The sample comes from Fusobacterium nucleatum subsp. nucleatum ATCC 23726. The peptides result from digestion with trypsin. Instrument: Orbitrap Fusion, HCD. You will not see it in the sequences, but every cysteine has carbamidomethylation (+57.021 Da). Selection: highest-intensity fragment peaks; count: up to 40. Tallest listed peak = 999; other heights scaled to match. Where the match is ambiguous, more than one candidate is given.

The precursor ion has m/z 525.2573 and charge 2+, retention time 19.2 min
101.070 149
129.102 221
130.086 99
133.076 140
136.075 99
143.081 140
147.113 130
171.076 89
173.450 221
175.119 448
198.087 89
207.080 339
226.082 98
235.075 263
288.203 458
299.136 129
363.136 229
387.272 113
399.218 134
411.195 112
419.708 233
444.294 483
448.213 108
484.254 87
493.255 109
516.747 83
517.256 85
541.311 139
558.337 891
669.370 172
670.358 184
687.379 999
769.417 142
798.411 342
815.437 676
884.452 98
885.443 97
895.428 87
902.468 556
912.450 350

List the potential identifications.
M[+15.9949]SQENGVLR 99%

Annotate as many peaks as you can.
687.379 is y6; 558.337 is y5; 815.437 is y7; 902.468 is y8; 444.294 is y4; 288.203 is y2; 175.119 is y1; 798.411 is y7-NH3; 207.080 is a2; 235.075 is b2; 363.136 is b3; 670.358 is y6-NH3; 669.370 is y6-H2O; 101.070 is immonium Q; 541.311 is y5-NH3; 399.218 is y7-H2O²⁺; 299.136 is b3-CH4SO; 387.272 is y3; 493.255 is parent-CH4SO²⁺; 884.452 is y8-H2O; 885.443 is y8-NH3; 171.076 is b2-CH4SO; 516.747 is parent-NH3²⁺

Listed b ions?
b2 and b3.

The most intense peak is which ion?
mz=687.379; ion=y6; description=the last 6 residues (ENGVLR), charge 1+

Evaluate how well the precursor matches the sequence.
Theoretical m/z = 525.2558, thus error = +2.8 ppm.